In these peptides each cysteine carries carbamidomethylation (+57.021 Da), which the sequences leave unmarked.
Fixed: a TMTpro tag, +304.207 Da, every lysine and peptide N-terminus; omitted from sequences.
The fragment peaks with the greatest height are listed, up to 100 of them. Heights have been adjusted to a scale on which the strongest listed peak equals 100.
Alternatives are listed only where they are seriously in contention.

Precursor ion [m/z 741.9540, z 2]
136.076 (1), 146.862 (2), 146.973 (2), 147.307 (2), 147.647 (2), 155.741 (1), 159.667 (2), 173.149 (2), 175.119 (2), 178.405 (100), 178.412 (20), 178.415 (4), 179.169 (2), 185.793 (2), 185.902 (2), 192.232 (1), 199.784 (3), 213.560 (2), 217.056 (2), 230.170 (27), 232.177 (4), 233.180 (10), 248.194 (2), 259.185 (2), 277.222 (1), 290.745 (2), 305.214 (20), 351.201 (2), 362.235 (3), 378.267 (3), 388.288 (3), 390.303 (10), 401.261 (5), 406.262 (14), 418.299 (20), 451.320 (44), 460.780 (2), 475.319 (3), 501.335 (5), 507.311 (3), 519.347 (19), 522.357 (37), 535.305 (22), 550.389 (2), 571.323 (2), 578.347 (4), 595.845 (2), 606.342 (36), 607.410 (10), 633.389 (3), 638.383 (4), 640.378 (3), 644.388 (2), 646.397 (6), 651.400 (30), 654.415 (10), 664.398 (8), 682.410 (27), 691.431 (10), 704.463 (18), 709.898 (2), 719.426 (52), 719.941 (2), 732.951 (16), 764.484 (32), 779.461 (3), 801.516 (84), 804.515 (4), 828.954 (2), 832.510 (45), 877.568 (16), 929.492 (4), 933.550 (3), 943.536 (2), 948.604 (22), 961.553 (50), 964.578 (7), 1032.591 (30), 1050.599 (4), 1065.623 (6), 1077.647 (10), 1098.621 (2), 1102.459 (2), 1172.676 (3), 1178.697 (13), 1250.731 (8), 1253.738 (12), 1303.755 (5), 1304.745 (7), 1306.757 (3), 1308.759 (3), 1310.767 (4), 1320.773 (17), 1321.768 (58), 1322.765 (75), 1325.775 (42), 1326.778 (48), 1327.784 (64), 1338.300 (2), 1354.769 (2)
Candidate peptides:
1) TEALLEAK [secure]
PTMs: only the fixed ones; Mass error: -1.1 ppm; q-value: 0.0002; Protein's organism: Homo sapiens; Order not shown by the fragments: none
Annotation:
ion	m/z
b4	719.426
b6	961.553
b5	832.510
y1	451.320
y2	522.357
b3	606.342
y4	764.484
y3	651.400
b7	1032.591
b2	535.305
y6	948.604
whole tag	305.214
precursor-H2O++	732.951
y5	877.568
b1	406.262
a4	691.431
y7	1077.647
a3	578.347
a5	804.515
y3-H2O	633.389
a2	507.311
a1	378.267
b6-H2O	943.536
Likely also present: ITYPPGVK [z=2] - b2 519.347, y2 550.389, y3 607.410, b3 682.410, y4 704.463, b4 779.461, y5 801.516, y6 964.578, y7 1065.623

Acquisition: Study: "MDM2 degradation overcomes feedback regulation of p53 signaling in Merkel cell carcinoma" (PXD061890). Sample: Homo sapiens. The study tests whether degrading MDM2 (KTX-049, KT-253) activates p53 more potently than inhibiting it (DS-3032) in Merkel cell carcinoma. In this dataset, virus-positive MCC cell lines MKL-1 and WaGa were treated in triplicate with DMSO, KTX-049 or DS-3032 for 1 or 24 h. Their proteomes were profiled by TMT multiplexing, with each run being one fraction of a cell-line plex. Digested with trypsin. The mass spectrometer used was Orbitrap Fusion Lumos, with HCD as the fragmentation method.